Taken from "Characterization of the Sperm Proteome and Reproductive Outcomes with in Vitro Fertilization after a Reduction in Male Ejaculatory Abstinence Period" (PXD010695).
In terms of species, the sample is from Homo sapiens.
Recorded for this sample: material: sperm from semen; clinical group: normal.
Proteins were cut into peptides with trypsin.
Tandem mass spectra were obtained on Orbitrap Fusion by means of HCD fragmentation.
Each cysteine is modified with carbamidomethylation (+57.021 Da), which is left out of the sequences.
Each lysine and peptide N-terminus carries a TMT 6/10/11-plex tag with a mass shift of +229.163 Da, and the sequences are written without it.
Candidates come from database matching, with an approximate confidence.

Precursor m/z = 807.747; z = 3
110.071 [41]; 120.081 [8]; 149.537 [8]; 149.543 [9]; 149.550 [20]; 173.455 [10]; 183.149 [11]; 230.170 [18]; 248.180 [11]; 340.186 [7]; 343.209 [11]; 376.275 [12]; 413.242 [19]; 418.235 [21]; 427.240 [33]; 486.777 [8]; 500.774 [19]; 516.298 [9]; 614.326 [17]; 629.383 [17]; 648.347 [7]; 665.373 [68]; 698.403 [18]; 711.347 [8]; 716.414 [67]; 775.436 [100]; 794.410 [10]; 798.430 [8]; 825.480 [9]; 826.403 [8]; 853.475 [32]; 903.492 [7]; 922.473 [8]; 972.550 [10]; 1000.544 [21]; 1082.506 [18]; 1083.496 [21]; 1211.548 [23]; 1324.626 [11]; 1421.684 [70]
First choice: ANTLSHFPIECQEPPQPAR
Assignment confidence: secure
Modifications: only the fixed ones; Molecular formula: C103[13C]4H166N29[15N]O32S; Calculated monoisotopic mass: 2420.2110 Da; Intensity explained: 68%; Cleavages seen: 12 of 18; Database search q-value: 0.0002; From protein: TBC1 domain family member 1 (TBC1D1, Q86TI0); Position in protein: 594-612; Taxon: Homo sapiens; Precursor neutral mass: 2420.219 Da; Residues the ladder does not order: A1-T3, P14-Q16, P17-R19
Labelled peaks:
y3 +PAR 343.209
y6 +PPQ 665.373
y7 +E 794.410
y8 +Q 922.473
y9 +C 1082.506
y10 +E 1211.548
y11 +I 1324.626
y12 +P 1421.684
y12++ 711.347
b3 +ANT 516.298
b4 +L 629.383
b5 +S 716.414
b6 +H 853.475
b6++ 427.240
b7 +F 1000.544
b7++ 500.774
y6-NH3 648.347
b5-H2O 698.403
b6-H2O++ 418.235
a6 825.480
a7 972.550
int. PIE 340.186
Imm-H 110.071
Imm-F 120.081
whole tag 230.170